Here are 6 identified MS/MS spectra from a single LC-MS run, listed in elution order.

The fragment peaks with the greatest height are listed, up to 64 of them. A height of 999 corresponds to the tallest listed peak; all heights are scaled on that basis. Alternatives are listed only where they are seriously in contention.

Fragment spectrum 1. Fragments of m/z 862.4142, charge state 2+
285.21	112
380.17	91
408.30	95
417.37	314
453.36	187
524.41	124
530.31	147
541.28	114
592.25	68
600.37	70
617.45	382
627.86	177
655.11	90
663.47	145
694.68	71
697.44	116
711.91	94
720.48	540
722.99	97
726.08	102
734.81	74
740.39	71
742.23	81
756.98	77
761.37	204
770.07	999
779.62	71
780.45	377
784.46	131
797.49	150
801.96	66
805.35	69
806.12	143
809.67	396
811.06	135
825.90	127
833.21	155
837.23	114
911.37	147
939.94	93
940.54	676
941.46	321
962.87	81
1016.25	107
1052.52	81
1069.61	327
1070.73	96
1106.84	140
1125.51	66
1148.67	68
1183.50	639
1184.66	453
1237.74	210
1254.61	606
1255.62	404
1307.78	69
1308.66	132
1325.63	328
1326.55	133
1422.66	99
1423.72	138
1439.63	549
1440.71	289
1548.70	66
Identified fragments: 285.21 [b(3)] | 417.37 [y(3)] | 453.36 [b(5)-NH3] | 524.41 [b(6)-NH3] | 530.31 [y(4)] | 541.28 [b(6)] | 592.25 [y(9) 2+] | 600.37 [y(5)-NH3] | 617.45 [y(5)] | 627.86 [y(10) 2+] | 663.47 [y(11) 2+] | 720.48 [y(12) 2+] | 770.07 [y(13) 2+] | 780.45 [y(6)] | 784.46 [b(8)] | 805.35 [y(14) 2+] | 940.54 [y(7)] | 941.46 [y(7) M+1] | 1052.52 [y(8)-NH3] | 1069.61 [y(8)] | 1070.73 [y(8) M+1] | 1183.50 [y(9)] | 1184.66 [y(9) M+1] | 1254.61 [y(10)] | 1255.62 [y(10) M+1] | 1308.66 [y(11)-NH3] | 1325.63 [y(11)] | 1326.55 [y(11) M+1] | 1422.66 [y(12)-NH3] | 1439.63 [y(12)] | 1440.71 [y(12) M+1]
Putative IDs:
  NAVNAANEC[Carbamidomethyl]YSINKR (prob. 99%)
Modifications: carbamidomethylation on C9
Calculated monoisotopic mass: 1722.8108 Da
Bond coverage: 12 of 14

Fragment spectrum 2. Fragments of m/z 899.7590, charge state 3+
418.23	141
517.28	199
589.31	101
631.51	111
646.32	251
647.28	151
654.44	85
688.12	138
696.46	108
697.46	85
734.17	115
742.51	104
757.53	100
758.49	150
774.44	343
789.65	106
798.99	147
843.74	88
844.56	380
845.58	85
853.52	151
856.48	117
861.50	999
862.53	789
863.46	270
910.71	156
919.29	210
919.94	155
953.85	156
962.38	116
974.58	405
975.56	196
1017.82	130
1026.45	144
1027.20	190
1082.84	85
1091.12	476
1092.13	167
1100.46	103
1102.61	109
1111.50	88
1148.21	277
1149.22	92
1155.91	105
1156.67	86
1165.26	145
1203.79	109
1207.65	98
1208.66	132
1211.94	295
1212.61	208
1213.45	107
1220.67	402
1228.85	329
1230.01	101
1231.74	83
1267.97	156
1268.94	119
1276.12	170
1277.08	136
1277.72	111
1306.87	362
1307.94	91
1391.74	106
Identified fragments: 517.28 [y(4)] | 646.32 [y(5)] | 696.46 [y(11) 2+] | 742.51 [b(6)] | 774.44 [y(6)] | 853.52 [b(14)-H2O 2+ or b(7)-NH3] | 861.50 [y(7)] | 919.29 [b(15) 2+] | 974.58 [y(8)] | 975.56 [y(8) M+1] | 1026.45 [b(17) 2+] | 1091.12 [b(18) 2+] | 1102.61 [y(9)] | 1148.21 [b(19) 2+] | 1207.65 [b(10)] | 1228.85 [y(20) 2+] | 1231.74 [y(10)] | 1276.12 [b(21) 2+] | 1306.87 [b(11)] | 1307.94 [b(11) M+1] | 1391.74 [y(11)]
Putative IDs:
  LQQENEQHSLVC[Carbamidomethyl]EQLSQENQQK (prob. 99%)
Modifications: carbamidomethylation on C12
Calculated monoisotopic mass: 2696.2460 Da
Bond coverage: 13 of 21

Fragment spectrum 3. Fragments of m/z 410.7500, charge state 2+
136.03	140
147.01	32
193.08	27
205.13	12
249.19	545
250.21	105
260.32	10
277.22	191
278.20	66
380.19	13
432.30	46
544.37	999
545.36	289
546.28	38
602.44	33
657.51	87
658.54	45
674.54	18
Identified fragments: 249.19 [a(2)] | 260.32 [y(2)] | 277.22 [b(2)] | 544.37 [y(5)] | 545.36 [y(5) M+1] | 657.51 [y(6)] | 658.54 [y(6) M+1] | 674.54 [b(6)]
Putative IDs:
  YLGNLIK (prob. 98%)
Modifications: none
Calculated monoisotopic mass: 819.4854 Da
Bond coverage: 4 of 6

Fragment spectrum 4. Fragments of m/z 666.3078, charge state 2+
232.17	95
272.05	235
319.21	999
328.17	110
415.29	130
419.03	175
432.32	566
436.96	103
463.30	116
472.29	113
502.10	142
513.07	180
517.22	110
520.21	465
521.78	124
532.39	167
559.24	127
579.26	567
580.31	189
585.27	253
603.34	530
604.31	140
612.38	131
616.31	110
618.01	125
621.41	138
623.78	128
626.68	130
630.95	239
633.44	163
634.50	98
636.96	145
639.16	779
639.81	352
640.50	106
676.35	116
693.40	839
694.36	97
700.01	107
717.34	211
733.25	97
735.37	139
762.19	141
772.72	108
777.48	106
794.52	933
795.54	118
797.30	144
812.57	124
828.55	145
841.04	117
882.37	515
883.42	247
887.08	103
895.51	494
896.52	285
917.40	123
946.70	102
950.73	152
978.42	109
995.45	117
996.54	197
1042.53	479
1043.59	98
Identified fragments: 232.17 [y(2)] | 272.05 [b(2)-H2O] | 319.21 [y(3)] | 415.29 [y(4)-NH3] | 432.32 [y(4)] | 520.21 [b(4)-H2O] | 521.78 [y(9) 2+] | 579.26 [y(5)] | 580.31 [y(5) M+1] | 639.16 [b(5)] | 676.35 [y(6)-NH3] | 693.40 [y(6)] | 694.36 [y(6) M+1] | 735.37 [b(6)-H2O] | 794.52 [y(7)] | 795.54 [y(7) M+1] | 882.37 [b(7)-H2O] | 883.42 [b(7)-H2O M+1] | 895.51 [y(8)] | 896.52 [y(8) M+1] | 995.45 [b(8)-H2O] | 1042.53 [y(9)] | 1043.59 [y(9) M+1]
Putative IDs:
  EC[Carbamidomethyl]FTTNFISGR (prob. 99%)
Modifications: carbamidomethylation on C2
Calculated monoisotopic mass: 1330.5976 Da
Bond coverage: 8 of 10

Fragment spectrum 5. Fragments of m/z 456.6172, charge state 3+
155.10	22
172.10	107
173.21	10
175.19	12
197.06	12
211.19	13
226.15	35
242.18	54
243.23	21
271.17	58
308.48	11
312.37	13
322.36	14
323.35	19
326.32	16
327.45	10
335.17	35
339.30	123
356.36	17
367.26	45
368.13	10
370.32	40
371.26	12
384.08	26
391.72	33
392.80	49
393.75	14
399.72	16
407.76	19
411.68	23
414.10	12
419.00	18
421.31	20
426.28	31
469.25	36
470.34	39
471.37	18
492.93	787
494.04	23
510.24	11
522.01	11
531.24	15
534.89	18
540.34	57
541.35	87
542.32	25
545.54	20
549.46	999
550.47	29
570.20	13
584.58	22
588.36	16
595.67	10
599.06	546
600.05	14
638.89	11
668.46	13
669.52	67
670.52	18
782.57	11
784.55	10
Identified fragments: 155.10 [b(2)-NH3] | 172.10 [b(2)] | 226.15 [y(2)-H2O] | 271.17 [b(3)] | 367.26 [b(4)-NH3] | 368.13 [b(4)-NH3 M+1] | 492.93 [y(9) 2+] | 549.46 [y(10) 2+] | 599.06 [y(11) 2+]
Putative IDs:
  GNVLSLSLLRAPK (prob. 99%)
Modifications: none
Calculated monoisotopic mass: 1366.8296 Da
Bond coverage: 3 of 12

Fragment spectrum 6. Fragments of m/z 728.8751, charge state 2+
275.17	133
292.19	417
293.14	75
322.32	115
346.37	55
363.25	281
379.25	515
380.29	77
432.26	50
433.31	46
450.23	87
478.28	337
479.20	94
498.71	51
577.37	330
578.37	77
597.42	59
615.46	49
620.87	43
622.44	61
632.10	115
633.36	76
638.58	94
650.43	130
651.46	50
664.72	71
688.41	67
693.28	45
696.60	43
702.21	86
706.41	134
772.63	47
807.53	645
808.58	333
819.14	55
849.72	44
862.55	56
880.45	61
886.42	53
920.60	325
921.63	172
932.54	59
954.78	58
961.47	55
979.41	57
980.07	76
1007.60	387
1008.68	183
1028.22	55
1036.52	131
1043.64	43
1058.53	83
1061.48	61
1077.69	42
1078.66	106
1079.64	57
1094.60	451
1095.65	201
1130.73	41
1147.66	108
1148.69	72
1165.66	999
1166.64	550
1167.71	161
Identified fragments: 275.17 [b(2)-NH3] | 292.19 [b(2)] | 322.32 [y(2)] | 363.25 [b(3)] | 379.25 [y(3)] | 380.29 [y(3) M+1] | 432.26 [b(4)-H2O] | 450.23 [b(4)] | 478.28 [y(4)] | 479.20 [y(4) M+1] | 577.37 [y(5)] | 578.37 [y(5) M+1] | 622.44 [a(6)] | 633.36 [b(6)-NH3] | 638.58 [y(12)-H2O 2+] | 650.43 [b(6)] | 651.46 [b(6) M+1] | 688.41 [y(6)-H2O] | 706.41 [y(6)] | 807.53 [y(7)] | 808.58 [y(7) M+1] | 862.55 [b(8)-H2O] | 880.45 [b(8)] | 920.60 [y(8)] | 921.63 [y(8) M+1] | 961.47 [b(9)-H2O] | 979.41 [b(9)] | 1007.60 [y(9)] | 1008.68 [y(9) M+1] | 1061.48 [b(10)-NH3] | 1077.69 [y(10)-NH3] | 1078.66 [b(10)] | 1079.64 [b(10) M+1] | 1094.60 [y(10)] | 1095.65 [y(10) M+1] | 1147.66 [y(11)-H2O] | 1165.66 [y(11)] | 1166.64 [y(11) M+1]
Putative IDs:
  YQASSLTEVVGFR (prob. 99%)
Modifications: none
Calculated monoisotopic mass: 1455.7358 Da
Bond coverage: 10 of 12

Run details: Sample from Sus scrofa domesticus. SDS protein extraction, SDS-PAGE (4-20%) cut into 20 bands, in-gel digestion, C18 zip-tip cleanup; nanoLC (PepMap C18 50 cm, 90 min gradient) on LTQ Orbitrap Velos, positive DDA top-20 CID. Sample details: strain: Pietrain; material: ejaculated spermatozoa; health: mature fertile; fraction: gel band 3; extract: SDS extraction, SDS-PAGE in-gel tryptic digest. The digesting enzyme was trypsin. Instrument: LTQ Orbitrap Velos, CID. The fragment scans are low resolution (about ±0.5 m/z).